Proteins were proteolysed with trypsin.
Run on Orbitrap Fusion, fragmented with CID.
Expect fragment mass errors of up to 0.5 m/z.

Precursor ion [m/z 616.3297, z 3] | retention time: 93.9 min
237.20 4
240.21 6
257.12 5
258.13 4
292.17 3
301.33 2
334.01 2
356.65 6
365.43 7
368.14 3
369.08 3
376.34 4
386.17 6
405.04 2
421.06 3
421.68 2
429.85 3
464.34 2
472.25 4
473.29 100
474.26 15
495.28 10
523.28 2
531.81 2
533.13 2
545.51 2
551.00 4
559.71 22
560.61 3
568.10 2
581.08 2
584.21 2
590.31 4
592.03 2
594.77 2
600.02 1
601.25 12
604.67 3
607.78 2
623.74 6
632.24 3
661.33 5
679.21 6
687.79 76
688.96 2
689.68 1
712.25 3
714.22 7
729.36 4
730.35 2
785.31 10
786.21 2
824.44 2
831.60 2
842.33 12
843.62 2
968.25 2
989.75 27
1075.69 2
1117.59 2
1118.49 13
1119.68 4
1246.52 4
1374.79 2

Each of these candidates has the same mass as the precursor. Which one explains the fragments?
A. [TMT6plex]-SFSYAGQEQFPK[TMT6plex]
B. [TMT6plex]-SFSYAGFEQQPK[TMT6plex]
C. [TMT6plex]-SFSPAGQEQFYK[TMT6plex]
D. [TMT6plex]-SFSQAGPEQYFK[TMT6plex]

B = [TMT6plex]-SFSYAGFEQQPK[TMT6plex].

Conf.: almost certain
Peak assignments:
237.20	y2++
376.34	y1
429.85	y5++
464.34	b2
473.29	y2
474.26	y2 isotope
495.28	b7++
533.13	b3-H2O
559.71	b8++
584.21	y3-NH3
601.25	y3
623.74	b9++
687.79	b10++
712.25	y4-NH3
714.22	b4
729.36	y4
730.35	y4 isotope
785.31	b5
786.21	b5 isotope
842.33	b6
1118.49	b8
1119.68	b8 isotope
1246.52	b9